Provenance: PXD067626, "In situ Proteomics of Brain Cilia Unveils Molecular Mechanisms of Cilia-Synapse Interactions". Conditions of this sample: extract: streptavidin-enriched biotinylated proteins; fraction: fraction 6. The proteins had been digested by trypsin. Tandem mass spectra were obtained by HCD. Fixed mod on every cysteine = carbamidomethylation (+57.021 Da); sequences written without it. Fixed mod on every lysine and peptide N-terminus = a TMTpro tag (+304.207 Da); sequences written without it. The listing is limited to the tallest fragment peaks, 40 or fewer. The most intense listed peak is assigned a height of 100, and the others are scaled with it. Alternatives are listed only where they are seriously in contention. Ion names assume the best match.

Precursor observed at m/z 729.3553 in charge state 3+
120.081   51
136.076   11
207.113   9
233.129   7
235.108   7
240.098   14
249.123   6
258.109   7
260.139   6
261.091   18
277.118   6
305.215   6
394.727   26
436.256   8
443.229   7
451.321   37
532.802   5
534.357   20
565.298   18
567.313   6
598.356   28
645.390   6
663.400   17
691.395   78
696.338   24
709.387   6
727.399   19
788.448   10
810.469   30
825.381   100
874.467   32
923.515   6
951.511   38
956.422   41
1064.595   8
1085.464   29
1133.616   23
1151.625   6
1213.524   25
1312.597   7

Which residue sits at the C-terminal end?
Lysine, written K.

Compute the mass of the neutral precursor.
2185.044 Da, calculated as (m/z − 1.00728) × 3.

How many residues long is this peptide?
Residues: 12.

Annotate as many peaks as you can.
y1 at 451.32 | y2 at 598.36 | y3 at 727.40 | y4 at 874.47 | b1 at 436.26 | b2 at 565.30 | b3 at 696.34 | b4 at 825.38 | b5 at 956.42 | b6 at 1085.46 | b7 at 1213.52 | b8 at 1312.60 | y2-CH4SO at 534.36 | y3-CH4SO at 663.40 | y3-H2O at 709.39 | y4-CH4SO at 810.47 | int(EQ-H2O) at 240.10 | int(FE-CO) at 249.12 | int(EQ) at 258.11 | int(EM) at 261.09 | int(FE) at 277.12 | immonium F at 120.08 | intact tag at 305.22

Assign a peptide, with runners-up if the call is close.
1. MEMEMEQVFEM(ox)K, probability 99%

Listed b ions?
b1, b2, b3, b4, b5, b6, b7 and b8.

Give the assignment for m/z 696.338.
m/z 696.338 represents b3, namely the first 3 residues (MEM), charge 1+.